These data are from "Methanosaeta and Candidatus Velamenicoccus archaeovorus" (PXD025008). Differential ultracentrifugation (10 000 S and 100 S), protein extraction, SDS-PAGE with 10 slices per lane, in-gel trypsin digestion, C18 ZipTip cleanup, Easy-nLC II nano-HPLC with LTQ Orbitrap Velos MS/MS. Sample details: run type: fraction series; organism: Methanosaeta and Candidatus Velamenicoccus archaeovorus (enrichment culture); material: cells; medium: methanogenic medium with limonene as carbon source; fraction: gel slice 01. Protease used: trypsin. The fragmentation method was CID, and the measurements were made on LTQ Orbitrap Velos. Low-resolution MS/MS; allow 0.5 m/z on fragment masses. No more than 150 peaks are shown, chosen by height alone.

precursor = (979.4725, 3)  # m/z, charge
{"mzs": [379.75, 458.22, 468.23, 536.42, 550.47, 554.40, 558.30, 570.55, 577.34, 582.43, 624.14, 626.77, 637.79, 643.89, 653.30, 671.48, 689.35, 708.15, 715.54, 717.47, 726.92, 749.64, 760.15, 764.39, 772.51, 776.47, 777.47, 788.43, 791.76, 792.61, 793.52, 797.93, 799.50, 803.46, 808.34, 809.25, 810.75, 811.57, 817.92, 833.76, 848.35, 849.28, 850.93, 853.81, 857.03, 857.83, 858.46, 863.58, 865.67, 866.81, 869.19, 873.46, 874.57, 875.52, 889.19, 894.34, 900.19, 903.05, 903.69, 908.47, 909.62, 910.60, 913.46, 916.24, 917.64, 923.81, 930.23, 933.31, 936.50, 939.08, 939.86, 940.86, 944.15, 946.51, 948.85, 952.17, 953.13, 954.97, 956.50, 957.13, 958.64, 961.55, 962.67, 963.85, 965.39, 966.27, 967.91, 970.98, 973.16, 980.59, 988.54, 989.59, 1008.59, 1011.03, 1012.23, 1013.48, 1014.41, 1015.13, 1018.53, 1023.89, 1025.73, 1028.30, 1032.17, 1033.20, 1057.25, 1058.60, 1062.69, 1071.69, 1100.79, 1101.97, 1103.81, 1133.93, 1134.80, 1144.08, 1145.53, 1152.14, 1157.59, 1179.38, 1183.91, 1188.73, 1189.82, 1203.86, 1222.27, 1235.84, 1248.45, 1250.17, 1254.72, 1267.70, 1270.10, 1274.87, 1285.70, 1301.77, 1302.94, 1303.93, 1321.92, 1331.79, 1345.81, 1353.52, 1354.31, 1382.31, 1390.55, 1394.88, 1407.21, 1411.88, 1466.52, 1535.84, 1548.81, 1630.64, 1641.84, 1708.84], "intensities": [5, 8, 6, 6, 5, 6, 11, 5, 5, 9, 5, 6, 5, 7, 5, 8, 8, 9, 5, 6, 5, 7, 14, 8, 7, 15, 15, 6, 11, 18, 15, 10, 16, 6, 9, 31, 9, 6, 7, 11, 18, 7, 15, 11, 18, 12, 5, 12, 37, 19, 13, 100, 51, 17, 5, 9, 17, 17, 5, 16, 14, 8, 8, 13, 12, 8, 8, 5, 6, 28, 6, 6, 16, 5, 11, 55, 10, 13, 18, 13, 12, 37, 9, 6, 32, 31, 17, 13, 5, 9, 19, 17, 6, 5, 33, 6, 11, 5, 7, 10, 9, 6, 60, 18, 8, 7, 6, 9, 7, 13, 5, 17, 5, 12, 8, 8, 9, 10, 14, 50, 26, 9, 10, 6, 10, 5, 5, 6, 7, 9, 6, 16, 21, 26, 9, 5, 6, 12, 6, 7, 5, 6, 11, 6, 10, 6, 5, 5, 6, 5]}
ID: TETPAAVSYHM[Oxidation]NNTTISLDPSSSIAGVR via the M+1 peak
Confidence: 45%
Next best: TETPAAVSYHM[Oxidation]N[Deamidated]NTTISLDPSSSIAGVR, 20%; TETPAAVSYHM[Oxidation]NN[Deamidated]TTISLDPSSSIAGVR, 20%
Fragment matches (first sequence):
| m/z | ion |
|---|---|
| 689.35 | y7 |
| 776.47 | y8 |
| 873.46 | y9 |
| 988.54 | y10 |
| 1188.73 | y12 |
| 1301.77 | y13 |
| 1008.59 | y19^2+ |
| 1133.93 | y21^2+ |
| 1353.52 | y26^2+ |
| 817.92 | b15^2+ |
| 1032.17 | b19^2+ |
| 1267.70 | b24^2+ |
| 1331.79 | b26^2+ |
| 671.48 | y7-H2O |
| 865.67 | b16-H2O^2+ |
| 965.39 | b18-H2O^2+ |
| 1071.69 | b20-H2O^2+ |
| 809.25 | y16^2+ or b15-H2O^2+ |
| 1302.94 | y25^2+ or b25^2+ |
| 1189.82 | y12 M+1 |